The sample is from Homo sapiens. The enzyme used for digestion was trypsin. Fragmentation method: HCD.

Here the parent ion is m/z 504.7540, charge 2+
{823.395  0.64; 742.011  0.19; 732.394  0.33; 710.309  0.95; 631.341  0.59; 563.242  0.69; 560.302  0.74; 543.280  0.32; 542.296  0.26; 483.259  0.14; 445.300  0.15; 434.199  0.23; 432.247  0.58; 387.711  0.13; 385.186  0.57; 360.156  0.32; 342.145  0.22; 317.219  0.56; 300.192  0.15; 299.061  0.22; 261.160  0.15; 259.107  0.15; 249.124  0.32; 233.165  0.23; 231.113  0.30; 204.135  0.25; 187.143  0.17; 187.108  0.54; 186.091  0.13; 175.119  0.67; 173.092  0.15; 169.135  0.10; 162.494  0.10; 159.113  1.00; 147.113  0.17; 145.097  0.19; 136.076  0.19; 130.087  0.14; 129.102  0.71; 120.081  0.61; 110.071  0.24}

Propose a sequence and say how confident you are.
EFTAQN[Deamidated]LGK, 98%

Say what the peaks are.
{"immonium F": 120.081, "y1-H2O+": 129.102, "y1-NH3+": 130.087, "y1+": 147.113, "y2-NH3+": 187.108, "y2+": 204.135, "a2+": 249.124, "b2-H2O+": 259.107, "y3-NH3+": 300.192, "y3+": 317.219, "b3-H2O+": 360.156, "y4+": 432.247, "y5-NH3+": 543.280, "y5+": 560.302, "y6+": 631.341, "y7+": 732.394}

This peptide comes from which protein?
Eukaryotic translation initiation factor 3 subunit H (EIF3H, O15372), residues 332 to 340.

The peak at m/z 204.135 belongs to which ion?
m/z 204.135 corresponds to y2+, i.e. the last 2 residues (GK), charge 1+.

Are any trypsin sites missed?
None.